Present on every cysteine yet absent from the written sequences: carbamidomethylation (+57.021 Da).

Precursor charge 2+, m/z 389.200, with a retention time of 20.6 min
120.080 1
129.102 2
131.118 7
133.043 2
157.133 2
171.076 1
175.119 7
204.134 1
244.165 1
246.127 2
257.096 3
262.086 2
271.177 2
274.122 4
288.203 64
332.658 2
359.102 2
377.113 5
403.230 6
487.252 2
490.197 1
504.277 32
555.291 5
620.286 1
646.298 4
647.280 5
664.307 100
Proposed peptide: AMASELR - 0.65; alternatively something else - 0.35
Labelled peaks: 175.119 = y1, 288.203 = y2, 504.277 = y4, 274.122 = b3, 490.197 = b5, 271.177 = y2-NH3, 487.252 = y4-NH3, 246.127 = a3

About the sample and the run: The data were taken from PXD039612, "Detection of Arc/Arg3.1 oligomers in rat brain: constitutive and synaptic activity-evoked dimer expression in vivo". Source organism: Rattus norvegicus. DSG-crosslinked tissue lysates immunoprecipitated (anti-Arc antibody or nanobody), SDS-PAGE, Coomassie-stained bands excised, in-gel trypsin digest; nanoLC C18 with Exploris 480, FAIMS (CV -45/-65 V), DDA. Cleavage enzyme: trypsin. Data were collected with HCD fragmentation on Orbitrap Exploris 480.